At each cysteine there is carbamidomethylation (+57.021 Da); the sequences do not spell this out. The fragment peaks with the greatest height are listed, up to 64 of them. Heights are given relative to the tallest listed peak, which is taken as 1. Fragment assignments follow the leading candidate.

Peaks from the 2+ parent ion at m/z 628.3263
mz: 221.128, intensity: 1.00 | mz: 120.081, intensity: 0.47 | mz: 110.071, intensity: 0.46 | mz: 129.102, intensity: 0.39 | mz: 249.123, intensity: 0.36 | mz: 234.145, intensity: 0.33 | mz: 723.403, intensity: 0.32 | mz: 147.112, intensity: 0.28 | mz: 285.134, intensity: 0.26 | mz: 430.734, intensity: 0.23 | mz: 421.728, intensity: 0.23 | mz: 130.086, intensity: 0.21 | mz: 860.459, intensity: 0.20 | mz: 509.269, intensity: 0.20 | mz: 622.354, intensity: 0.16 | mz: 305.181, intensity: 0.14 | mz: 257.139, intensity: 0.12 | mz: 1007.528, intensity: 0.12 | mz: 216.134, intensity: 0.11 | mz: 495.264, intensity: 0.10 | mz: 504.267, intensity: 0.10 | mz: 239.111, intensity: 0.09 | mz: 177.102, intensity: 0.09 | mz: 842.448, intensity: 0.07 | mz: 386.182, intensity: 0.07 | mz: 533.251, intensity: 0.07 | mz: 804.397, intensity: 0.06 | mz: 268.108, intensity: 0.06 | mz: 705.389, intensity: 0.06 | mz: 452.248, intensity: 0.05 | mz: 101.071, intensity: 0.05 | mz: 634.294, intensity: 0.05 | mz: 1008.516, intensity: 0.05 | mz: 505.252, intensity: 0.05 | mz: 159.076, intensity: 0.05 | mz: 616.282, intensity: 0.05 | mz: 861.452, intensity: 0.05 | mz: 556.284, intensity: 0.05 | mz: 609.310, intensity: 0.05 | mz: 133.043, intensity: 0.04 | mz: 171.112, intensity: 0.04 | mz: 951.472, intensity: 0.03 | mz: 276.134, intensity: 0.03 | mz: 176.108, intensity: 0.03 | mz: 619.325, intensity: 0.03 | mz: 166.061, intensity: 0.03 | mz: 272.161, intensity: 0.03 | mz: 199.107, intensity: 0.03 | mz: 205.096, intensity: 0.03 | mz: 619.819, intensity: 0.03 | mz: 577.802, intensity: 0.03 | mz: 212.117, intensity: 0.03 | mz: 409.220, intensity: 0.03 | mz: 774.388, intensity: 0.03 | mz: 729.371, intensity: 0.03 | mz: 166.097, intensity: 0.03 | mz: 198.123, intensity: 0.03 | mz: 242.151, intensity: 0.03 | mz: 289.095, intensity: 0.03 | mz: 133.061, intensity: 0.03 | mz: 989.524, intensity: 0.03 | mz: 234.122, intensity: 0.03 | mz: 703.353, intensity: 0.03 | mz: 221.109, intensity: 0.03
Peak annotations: y1 (147.112), y2 (234.145), y3 (305.181), y4 (452.248), y5 (509.269), y6 (622.354), y7 (723.403), y8 (860.459), y8^2 (430.734), y9 (1007.528), y9^2 (504.267), y10^2 (577.802), b2 (249.123), b4 (533.251), b5 (634.294), b7 (804.397), b8 (951.472), y1-H2O (129.102), y1-NH3 (130.086), y2-H2O (216.134), y7-H2O (705.389), y8-H2O (842.448), y8-H2O^2 (421.728), y9-H2O (989.524), y9-H2O^2 (495.264), b5-H2O (616.282), b6-H2O (729.371), a2 (221.128), a4 (505.252), p-H2O^2 (619.325), p-NH3^2 (619.819), internal AS (159.076), internal IG (171.112), internal GF-CO (177.102), internal GF (205.096), internal HT (239.111), internal FH-CO (257.139), internal TIG (272.161), internal GFA (276.134), internal FH (285.134), internal FHT (386.182), internal HTIG (409.220), imm(H) (110.071), imm(F) (120.081)
Assignment: TFFHTIGFASK
Est. probability: 0.99
Calculated monoisotopic mass: 1254.6397 Da
Error: -1.3 ppm
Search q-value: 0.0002
Observed mass: 1254.638 Da
Order taken from the database: none

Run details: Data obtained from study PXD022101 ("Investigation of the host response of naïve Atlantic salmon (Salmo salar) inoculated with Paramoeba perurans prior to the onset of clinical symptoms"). Origin (species): Salmo salar. Sample conditions: material: blood serum. The protease here was trypsin. Mass spectrometer: Q Exactive. Fragmentation method: HCD.